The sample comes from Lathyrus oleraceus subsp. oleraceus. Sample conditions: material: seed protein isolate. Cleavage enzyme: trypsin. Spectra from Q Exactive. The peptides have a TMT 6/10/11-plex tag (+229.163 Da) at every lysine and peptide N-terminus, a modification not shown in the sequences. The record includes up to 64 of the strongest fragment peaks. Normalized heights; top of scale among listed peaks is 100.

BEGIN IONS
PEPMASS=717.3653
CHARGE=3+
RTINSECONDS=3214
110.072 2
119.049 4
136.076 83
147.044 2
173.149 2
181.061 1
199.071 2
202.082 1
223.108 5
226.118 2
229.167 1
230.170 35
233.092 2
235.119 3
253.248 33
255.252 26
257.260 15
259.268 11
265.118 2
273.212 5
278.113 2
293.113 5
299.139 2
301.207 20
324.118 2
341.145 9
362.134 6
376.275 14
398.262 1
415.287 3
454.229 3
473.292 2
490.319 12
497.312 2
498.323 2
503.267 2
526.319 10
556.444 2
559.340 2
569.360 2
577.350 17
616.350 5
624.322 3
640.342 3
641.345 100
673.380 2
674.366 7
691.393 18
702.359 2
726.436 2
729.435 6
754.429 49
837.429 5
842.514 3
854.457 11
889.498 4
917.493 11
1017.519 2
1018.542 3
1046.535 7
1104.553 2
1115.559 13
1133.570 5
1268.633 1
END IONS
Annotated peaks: 136.076 = Imm-Y, 202.082 = NS internal, 226.118 = PQ internal, 230.170 = whole tag, 265.118 = YE-CO internal, 273.212 = a_1, 278.113 = YN internal, 293.113 = YE internal, 301.207 = b_1, 341.145 = PQD internal, 376.275 = y_1, 398.262 = b_2, 454.229 = PQDL internal, 473.292 = y_2-NH3, 490.319 = y_2, 498.323 = a_3, 526.319 = b_3, 559.340 = y_3-H2O, 577.350 = y_3, 624.322 = b_4-NH3, 641.345 = b_4, 673.380 = y_4-H2O, 674.366 = y_4-NH3, 691.393 = y_4, 726.436 = a_5, 754.429 = b_5, 837.429 = y_5-NH3, 854.457 = y_5, 889.498 = a_6, 917.493 = b_6, 1017.519 = y_6, 1018.542 = a_7, 1046.535 = b_7, 1104.553 = y_7, 1115.559 = b_8-H2O, 1133.570 = b_8
Candidates:
1) APQDLYESYYNSNK - very high
Modifications: only the fixed ones | Bond coverage: 13 of 13 | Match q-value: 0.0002 | Stretches of unproven order: none